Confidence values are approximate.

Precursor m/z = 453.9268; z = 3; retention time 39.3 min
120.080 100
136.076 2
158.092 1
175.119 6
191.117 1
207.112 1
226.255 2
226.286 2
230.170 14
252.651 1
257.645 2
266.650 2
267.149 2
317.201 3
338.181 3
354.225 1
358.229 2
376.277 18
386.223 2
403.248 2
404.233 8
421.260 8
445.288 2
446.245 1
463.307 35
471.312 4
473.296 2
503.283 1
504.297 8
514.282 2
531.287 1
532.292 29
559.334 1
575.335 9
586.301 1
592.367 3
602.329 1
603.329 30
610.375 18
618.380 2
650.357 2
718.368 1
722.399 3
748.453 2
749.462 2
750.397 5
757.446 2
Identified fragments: 120.080: immonium F, 230.170: cleaved tag, 317.201: b1, 376.277: y1, 386.223: b2-H2O, 404.233: b2, 463.307: y2, 504.297: a3, 514.282: b3-H2O, 532.292: b3, 575.335: a4, 586.301: b4-NH3, 592.367: y3-H2O, 603.329: b4, 610.375: y3, 722.399: a5, 750.397: b5, 757.446: y4
Interpretation: (+229.16)-SSQAFFSK(+229.16)
How sure: 0.99
Chemical formula: C57[13C]8H100N12[15N]2O17
Monoisotopic mass: 1358.7600 Da
Precursor mass error: -1.0 ppm
Explained intensity: 82%
Bonds covered: 7 of 7
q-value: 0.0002
Protein match: U3 small nucleolar ribonucleoprotein protein MPP10 (MPHOSPH10, O00566)
Protein positions: 642-649
Species: Homo sapiens
Order not shown by the fragments: none

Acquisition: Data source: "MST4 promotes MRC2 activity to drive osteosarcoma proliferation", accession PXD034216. This one is from Homo sapiens. Proteins were cut into peptides with trypsin. Instrument used: Orbitrap Fusion. Fragmentation used: HCD.